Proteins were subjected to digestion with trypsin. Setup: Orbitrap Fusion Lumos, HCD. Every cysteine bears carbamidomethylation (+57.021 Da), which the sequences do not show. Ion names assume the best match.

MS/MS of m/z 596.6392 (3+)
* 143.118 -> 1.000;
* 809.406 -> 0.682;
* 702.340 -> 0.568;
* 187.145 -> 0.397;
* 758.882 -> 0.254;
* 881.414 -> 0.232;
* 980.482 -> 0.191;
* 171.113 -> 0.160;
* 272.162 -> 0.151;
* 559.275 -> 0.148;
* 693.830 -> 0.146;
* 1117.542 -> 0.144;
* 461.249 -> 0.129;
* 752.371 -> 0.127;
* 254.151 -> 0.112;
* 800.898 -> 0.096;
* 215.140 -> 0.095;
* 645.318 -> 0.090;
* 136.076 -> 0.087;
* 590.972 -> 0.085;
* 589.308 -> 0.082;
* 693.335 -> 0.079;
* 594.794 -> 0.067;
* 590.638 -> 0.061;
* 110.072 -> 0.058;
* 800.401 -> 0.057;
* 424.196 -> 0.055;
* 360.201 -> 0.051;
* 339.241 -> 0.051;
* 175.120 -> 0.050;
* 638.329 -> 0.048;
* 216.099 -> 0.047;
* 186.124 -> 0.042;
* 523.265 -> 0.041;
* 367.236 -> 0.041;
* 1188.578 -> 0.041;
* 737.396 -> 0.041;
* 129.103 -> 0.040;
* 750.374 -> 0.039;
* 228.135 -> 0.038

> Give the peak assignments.
m/z 175.12: y1
m/z 360.20: y3
m/z 461.25: y4
m/z 589.31: y5
m/z 752.37: y6
m/z 881.41: y7
m/z 980.48: y8
m/z 1117.54: y9
m/z 559.28: y9^2+
m/z 1188.58: y10
m/z 594.79: y10^2+
m/z 645.32: y11^2+
m/z 702.34: y12^2+
m/z 758.88: y13^2+
m/z 809.41: y14^2+
m/z 171.11: b2
m/z 272.16: b3
m/z 750.37: b14^2+
m/z 693.34: y12-H2O^2+
m/z 693.83: y12-NH3^2+
m/z 800.40: y14-H2O^2+
m/z 800.90: y14-NH3^2+
m/z 254.15: b3-H2O
m/z 367.24: b4-H2O
m/z 143.12: a2
m/z 590.64: p-H2O^3+
m/z 187.15: int IT-CO
m/z 215.14: int IT
m/z 216.10: int NT
m/z 228.14: int IN
m/z 424.20: int NTAH
m/z 110.07: imm H
m/z 136.08: imm Y
m/z 590.97: p-H2O^3+ isotope

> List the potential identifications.
GITINTAHVEYQTANR (0.99)

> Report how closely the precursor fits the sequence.
Computed m/z 596.6393, giving -0.2 ppm error.

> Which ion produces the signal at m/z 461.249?
You are looking at y4 at m/z 461.249, which corresponds to the last 4 residues (TANR), charge 1+.